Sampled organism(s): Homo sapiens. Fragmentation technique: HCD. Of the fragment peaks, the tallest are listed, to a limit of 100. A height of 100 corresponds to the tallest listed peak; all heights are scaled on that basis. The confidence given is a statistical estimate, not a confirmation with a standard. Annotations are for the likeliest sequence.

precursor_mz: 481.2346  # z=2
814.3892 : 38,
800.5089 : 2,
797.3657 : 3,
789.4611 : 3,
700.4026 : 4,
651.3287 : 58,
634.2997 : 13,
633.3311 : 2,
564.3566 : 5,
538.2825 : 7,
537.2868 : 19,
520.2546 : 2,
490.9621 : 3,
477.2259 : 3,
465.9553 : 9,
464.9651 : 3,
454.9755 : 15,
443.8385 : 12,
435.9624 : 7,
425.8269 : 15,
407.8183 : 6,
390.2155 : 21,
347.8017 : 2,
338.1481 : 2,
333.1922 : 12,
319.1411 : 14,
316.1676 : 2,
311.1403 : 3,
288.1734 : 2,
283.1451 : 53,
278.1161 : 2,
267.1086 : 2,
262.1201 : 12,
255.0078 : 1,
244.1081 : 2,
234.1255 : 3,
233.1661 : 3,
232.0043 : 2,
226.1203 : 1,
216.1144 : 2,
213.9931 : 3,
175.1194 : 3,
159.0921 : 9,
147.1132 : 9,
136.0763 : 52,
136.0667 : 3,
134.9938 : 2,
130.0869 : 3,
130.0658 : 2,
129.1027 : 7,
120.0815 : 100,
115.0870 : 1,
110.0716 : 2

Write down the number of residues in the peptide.
Residues: 7.

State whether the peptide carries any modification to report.
None.

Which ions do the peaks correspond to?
{"147.1132": "y1", "333.1922": "y2", "390.2155": "y3", "537.2868": "y4", "651.3287": "y5", "814.3892": "y6", "311.1403": "b2", "129.1027": "y1-H2O", "130.0869": "y1-NH3", "316.1676": "y2-NH3", "520.2546": "y4-NH3", "634.2997": "y5-NH3", "797.3657": "y6-NH3", "283.1451": "a2", "216.1144": "internal GW-CO", "234.1255": "internal NF-CO", "244.1081": "internal GW", "262.1201": "internal NF", "278.1161": "internal YN", "319.1411": "internal NFG", "120.0815": "imm(F)", "136.0763": "imm(Y)", "159.0921": "imm(W)"}

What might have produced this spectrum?
FYNFGWK 0.99

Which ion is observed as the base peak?
The peak at m/z 120.0815 is assigned to imm(F), which represents the immonium ion of phenylalanine.

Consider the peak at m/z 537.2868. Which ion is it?
The signal at m/z 537.2868 is annotated y4: the last 4 residues (FGWK), charge 1+.

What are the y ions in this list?
y1, y2, y3, y4, y5 and y6.

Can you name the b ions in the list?
b2.